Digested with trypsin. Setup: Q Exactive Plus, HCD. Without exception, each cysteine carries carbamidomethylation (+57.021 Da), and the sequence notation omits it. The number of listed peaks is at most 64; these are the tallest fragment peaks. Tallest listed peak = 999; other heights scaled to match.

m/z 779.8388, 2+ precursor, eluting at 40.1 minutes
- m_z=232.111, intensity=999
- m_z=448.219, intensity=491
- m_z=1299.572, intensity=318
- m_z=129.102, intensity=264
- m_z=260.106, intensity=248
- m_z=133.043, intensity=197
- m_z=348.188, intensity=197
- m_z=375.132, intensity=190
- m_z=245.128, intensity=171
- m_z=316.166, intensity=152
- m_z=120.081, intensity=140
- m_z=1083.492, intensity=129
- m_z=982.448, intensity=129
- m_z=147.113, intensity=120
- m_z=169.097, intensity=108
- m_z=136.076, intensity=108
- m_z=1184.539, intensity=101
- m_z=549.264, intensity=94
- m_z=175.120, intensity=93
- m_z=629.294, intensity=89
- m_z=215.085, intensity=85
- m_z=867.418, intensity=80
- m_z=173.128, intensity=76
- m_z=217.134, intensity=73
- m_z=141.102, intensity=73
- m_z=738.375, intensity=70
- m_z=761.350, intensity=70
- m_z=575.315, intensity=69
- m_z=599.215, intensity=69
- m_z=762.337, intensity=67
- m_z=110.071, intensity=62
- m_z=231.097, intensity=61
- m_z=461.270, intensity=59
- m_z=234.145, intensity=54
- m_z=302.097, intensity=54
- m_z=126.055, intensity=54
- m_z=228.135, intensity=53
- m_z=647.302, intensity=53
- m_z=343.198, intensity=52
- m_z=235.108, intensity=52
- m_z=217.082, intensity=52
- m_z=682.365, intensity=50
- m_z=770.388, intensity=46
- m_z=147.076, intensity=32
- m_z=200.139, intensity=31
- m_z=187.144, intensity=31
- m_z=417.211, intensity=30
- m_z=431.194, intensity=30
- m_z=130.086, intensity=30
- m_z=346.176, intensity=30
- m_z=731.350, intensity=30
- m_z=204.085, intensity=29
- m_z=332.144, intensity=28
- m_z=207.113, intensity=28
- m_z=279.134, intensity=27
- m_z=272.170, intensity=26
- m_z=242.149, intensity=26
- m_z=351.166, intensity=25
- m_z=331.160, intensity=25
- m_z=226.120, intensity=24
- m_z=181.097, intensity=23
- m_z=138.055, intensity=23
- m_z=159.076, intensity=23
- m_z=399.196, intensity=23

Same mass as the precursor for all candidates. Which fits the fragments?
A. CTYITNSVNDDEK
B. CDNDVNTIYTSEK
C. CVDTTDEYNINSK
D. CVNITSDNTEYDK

Option C. Matching b and y ions: 1 for A, 1 for B, 13 for C and 3 for D.

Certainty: 0.99
Assignments: 147.113 y1, 234.145 y2, 348.188 y3, 461.270 y4, 575.315 y5, 738.375 y6, 867.418 y7, 982.448 y8, 1083.492 y9, 1184.539 y10, 1299.572 y11, 260.106 b2, 375.132 b3, 129.102 y1-H2O, 130.086 y1-NH3, 331.160 y3-NH3, 133.043 a1, 232.111 a2, 200.139 int(NI-CO), 217.082 int(DT), 228.135 int(NI), 136.076 immonium Y